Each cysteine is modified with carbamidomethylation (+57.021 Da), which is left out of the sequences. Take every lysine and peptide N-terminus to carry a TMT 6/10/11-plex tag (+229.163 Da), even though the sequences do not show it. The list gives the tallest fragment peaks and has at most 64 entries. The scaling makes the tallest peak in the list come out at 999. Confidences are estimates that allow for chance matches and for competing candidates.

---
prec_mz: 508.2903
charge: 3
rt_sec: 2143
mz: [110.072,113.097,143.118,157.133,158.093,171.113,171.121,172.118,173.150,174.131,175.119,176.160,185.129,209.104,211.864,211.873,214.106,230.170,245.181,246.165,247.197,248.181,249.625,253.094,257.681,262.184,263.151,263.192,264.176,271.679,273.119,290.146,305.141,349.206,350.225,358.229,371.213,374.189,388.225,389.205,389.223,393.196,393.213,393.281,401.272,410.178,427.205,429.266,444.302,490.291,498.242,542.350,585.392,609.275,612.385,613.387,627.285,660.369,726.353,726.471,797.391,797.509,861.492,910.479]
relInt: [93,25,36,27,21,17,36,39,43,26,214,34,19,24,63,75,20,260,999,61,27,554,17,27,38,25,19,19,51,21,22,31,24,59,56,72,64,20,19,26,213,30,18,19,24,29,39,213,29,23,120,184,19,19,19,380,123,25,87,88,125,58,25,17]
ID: QAIAIAVEAHDR (99%)
Modifications: only the fixed ones; Calculated mass: 1521.8466 Da; Error: +1.6 ppm; Explained intensity: 44%; Cleavages seen: 11 of 11; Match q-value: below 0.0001; Measured neutral mass: 1521.849 Da; Order not shown by the fragments: none
Ion assignments: 110.072: immonium H, 158.093: y1-NH3+, 175.119: y1+, 214.106: y3++, 230.170: intact tag, 249.625: y4++, 273.119: y2-NH3+, 290.146: y2+, 305.141: y5-H2O++, 358.229: b1+, 401.272: a2+, 410.178: y3-NH3+, 427.205: y3+, 429.266: b2+, 498.242: y4+, 542.350: b3+, 585.392: a4+, 609.275: y5-H2O+, 613.387: b4+, 627.285: y5+, 726.353: y6+, 726.471: b5+, 797.391: y7+, 797.509: b6+, 910.479: y8+

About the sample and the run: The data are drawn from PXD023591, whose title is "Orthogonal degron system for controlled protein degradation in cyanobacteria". Sample source (organism): Synechococcus elongatus PCC 7942 = FACHB-805. Sample conditions: strain: PCC 7942; method: TMT labelling, nanoLC-MS/MS Q Exactive HF-X, HCD DDA; mixed conditions: uninduced, 2 h induced, 4 h induced degron system (3 replicates each). The protease here was trypsin.